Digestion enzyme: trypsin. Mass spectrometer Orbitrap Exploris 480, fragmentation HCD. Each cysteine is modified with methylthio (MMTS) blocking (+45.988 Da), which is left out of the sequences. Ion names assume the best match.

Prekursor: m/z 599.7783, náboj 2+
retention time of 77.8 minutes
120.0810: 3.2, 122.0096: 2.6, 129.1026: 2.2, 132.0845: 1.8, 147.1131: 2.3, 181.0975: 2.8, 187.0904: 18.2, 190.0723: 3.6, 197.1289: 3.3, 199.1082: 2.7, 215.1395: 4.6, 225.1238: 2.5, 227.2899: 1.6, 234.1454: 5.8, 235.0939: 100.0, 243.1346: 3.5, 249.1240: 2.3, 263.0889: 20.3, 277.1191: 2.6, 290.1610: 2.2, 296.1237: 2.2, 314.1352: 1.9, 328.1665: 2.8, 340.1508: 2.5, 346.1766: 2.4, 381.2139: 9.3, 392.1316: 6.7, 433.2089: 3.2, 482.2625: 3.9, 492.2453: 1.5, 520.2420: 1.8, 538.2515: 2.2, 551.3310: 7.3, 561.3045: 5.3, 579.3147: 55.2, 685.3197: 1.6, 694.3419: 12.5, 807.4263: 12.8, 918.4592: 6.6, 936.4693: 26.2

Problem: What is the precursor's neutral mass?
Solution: It comes to 1197.542 Da, via (m/z − 1.00728) × 2.

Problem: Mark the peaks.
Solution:
147.11,y1
234.15,y2
381.21,y3
482.26,y4
579.31,y5
290.16,y5++
694.34,y6
807.43,y7
936.47,y8
263.09,b2
392.13,b3
129.10,y1-H2O
561.30,y5-H2O
918.46,y8-H2O
122.01,a1
235.09,a2
181.10,int PT-H2O
199.11,int PT
215.14,int IE-CO
225.12,int IE-H2O
243.13,int IE
249.12,int TF
296.12,int DPT-H2O
314.14,int DPT
328.17,int PTF-H2O
346.18,int PTF
433.21,int PTFS
120.08,immonium F

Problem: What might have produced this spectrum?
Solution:
- CIELDPTFSK (confidence 99%)

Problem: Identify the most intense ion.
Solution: The peak at m/z 235.0939 is a2: the first 2 residues (CI), charge 1+, minus CO.

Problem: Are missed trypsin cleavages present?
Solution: No.

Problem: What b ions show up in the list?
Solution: b2 and b3.

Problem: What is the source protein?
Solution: Hsp70-Hsp90 organizing protein 1 (HOP1, Q9LNB6), residues 443 to 452 (not unique: other genes encoding it, 1).